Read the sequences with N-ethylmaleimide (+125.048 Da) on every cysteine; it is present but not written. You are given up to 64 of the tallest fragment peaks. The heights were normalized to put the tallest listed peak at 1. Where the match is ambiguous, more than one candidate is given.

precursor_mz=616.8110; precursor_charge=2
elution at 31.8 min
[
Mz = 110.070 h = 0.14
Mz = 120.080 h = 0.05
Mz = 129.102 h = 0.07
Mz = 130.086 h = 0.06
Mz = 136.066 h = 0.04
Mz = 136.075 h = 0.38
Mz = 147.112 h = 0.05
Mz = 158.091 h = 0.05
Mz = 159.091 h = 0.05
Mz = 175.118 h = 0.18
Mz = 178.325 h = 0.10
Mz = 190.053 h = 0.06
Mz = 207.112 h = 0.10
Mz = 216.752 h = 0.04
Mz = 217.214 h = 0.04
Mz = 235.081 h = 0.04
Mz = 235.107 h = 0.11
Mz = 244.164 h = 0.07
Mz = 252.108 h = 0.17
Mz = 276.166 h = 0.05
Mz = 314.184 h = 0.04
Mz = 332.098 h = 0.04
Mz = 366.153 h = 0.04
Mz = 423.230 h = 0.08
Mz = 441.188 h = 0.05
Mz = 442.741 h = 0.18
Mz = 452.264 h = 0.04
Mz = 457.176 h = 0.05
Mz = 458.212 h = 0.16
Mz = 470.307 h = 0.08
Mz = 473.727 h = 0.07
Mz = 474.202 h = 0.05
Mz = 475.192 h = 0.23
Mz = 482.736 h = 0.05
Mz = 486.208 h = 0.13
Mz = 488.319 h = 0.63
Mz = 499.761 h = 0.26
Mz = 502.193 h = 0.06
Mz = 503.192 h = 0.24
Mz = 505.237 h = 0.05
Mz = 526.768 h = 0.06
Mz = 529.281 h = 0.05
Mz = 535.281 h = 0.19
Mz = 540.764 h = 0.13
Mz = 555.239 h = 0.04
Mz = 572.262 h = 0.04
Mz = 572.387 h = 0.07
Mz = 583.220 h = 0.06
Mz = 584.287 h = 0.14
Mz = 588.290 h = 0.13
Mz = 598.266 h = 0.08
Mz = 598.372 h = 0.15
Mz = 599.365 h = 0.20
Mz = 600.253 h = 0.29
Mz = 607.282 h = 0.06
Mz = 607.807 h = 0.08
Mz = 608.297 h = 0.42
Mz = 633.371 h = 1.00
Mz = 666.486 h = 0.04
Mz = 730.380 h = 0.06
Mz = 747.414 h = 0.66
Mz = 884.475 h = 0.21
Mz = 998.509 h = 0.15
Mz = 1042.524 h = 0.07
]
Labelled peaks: 175.118 is y1 +R | 276.166 is y2 +T | 423.230 is y3 +F | 633.371 is y5 +PI | 747.414 is y6 +N | 884.475 is y7 +H | 442.741 is y7++ | 998.509 is y8 +N | 499.761 is y8++ | 535.281 is y9++ +A | 235.107 is b2 +YA | 486.208 is b4 +NH | 600.253 is b5 +N | 158.091 is y1-NH3 | 730.380 is y6-NH3 | 526.768 is y9-NH3++ | 583.220 is b5-NH3 | 207.112 is a2 | 458.212 is a4 | 607.807 is prec-H2O++ | 608.297 is prec-NH3++ | 252.108 is int. NH | 366.153 is int. NHN | 110.070 is immonium H | 120.080 is immonium F | 136.075 is immonium Y
Candidate: YANHNPIFTR (99%)
Modifications: none | Formula: C56H81N17O15 | Theoretical neutral mass: 1231.6098 Da | Intensity explained: 60% | Bond coverage: 8 of 9 | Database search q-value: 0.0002 | Observed mass: 1231.607 Da | Order not shown by the fragments: P6-I7

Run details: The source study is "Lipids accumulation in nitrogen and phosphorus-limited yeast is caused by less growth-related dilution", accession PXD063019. The study's record names Yarrowia lipolytica and Rhodotorula toruloides. Sample details: strain: IFO0880; material: cells; method: label-free data-dependent acquisition, Orbitrap Fusion Lumos. Digestion of the proteins employed trypsin. Fragmentation technique: HCD.